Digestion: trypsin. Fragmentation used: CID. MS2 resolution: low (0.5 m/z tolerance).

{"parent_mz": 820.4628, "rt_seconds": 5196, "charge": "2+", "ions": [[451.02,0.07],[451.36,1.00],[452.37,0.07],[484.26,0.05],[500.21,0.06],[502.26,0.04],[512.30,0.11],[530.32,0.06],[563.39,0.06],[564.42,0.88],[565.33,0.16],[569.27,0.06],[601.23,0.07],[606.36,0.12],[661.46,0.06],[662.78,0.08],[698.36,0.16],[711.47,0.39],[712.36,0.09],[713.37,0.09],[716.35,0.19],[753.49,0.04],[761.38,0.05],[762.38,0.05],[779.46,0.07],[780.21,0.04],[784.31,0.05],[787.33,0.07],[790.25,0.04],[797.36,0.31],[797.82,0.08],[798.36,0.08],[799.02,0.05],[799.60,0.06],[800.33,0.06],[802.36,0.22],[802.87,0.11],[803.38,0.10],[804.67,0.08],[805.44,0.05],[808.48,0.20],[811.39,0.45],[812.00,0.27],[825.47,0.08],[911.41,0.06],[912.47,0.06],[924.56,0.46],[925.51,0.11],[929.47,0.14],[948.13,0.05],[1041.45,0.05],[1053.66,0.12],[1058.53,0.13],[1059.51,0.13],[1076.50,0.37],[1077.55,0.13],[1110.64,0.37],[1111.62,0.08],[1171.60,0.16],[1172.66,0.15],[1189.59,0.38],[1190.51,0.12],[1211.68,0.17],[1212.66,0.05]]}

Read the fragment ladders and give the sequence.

Precursor: m/z 820.4628; charge: 2+; neutral mass: 1638.911 Da.

The y series goes from the C-terminus, and its starting value is water plus a proton (19.018):
y1 451.36: +432.34 = K(+304.21)
y2 564.42: +113.06 = L/I
y3 711.47: +147.05 = F
y4 825.47: +114.00 = N
y5 924.56: +99.09 = V
y6 1053.66: +129.10 = E
y7 1110.64: +56.98 = G
y8 1211.68: +101.04 = T
From the end of the y ladder to the whole peptide (MH+): 428.24 = residues not identified by this step

Take a proton (1.007) as the start and read the b series from the N-terminus:
b? 530.32: +529.31 = maybe K(+304.21) + P; order not shown
b? 716.35: +186.03 = maybe W, or A + D, or E + G, or S + V; order not shown
b? 929.47: +213.12 = maybe G + R, or N + V; order not shown
b? 1076.50: +147.03 = F
b? 1189.59: +113.09 = L/I
From the final b ion to the full peptide (MH+, water subtracted): 432.32 = K(+304.21)

These singly charged ions give only part of the sequence: [428.24]TGEVNFLK(tmtpro). Mass does not tell L from I, so L stands for either.

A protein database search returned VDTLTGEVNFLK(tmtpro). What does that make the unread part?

Gap 428.24 -> VDTL (428.227)
Total: 1638.915 Da calculated, 1638.911 Da from the precursor.

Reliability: almost certain, 99%
Interpreted peaks:
451.36	y(1)
452.37	y(1) iso1
502.26	a(5)
512.30	b(5)-H2O
530.32	b(5)
564.42	y(2)
565.33	y(2) iso1
569.27	b(6)-H2O
606.36	y(8) 2+
698.36	b(7)-H2O
711.47	y(3)
712.36	y(3) iso1
713.37	y(10) 2+
716.35	b(7)
797.36	b(8)-H2O
808.48	y(4)-NH3
811.39	parent-H2O 2+
825.47	y(4)
911.41	b(9)-H2O
912.47	b(9)-NH3
924.56	y(5)
925.51	y(5) iso1
929.47	b(9)
1053.66	y(6)
1058.53	b(10)-H2O
1076.50	b(10)
1077.55	b(10) iso1
1110.64	y(7)
1111.62	y(7) iso1
1171.60	b(11)-H2O
1172.66	b(11)-H2O iso1
1189.59	b(11)
1190.51	b(11) iso1
1211.68	y(8)
1212.66	y(8) iso1